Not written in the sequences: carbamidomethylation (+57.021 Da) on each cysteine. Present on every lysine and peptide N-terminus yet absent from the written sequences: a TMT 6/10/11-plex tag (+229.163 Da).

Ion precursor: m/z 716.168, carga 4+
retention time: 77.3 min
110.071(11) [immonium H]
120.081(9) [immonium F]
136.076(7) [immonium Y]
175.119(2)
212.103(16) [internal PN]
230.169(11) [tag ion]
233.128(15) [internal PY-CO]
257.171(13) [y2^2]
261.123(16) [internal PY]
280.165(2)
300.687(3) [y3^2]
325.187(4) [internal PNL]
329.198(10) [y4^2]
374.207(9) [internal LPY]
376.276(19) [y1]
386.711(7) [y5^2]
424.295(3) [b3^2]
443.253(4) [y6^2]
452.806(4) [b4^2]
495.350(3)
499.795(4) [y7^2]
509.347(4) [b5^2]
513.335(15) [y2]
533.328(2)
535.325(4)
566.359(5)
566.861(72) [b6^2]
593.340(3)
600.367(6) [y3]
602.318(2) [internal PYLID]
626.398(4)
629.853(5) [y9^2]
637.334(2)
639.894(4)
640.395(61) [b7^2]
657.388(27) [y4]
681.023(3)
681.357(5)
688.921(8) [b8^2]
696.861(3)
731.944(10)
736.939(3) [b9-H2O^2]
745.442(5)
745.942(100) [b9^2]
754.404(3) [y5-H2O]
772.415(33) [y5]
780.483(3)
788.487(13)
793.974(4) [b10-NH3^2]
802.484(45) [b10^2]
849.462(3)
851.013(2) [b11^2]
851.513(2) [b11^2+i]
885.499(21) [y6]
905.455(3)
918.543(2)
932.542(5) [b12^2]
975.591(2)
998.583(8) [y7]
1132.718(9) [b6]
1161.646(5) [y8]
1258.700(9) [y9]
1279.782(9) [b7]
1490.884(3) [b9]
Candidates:
1. FKLGLDFPNLPYLIDGSHK - 99%
Modifications: only the fixed ones | Molecular formula: C128[13C]12H216N27[15N]3O33

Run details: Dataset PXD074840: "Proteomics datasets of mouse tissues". Sampled organism(s): Mus musculus. Sample details: strain: C57BL/6N; sex: male and female mixed in TMT set. The proteins underwent trypsin digestion. Instrument and fragmentation method: Orbitrap Exploris 240, HCD.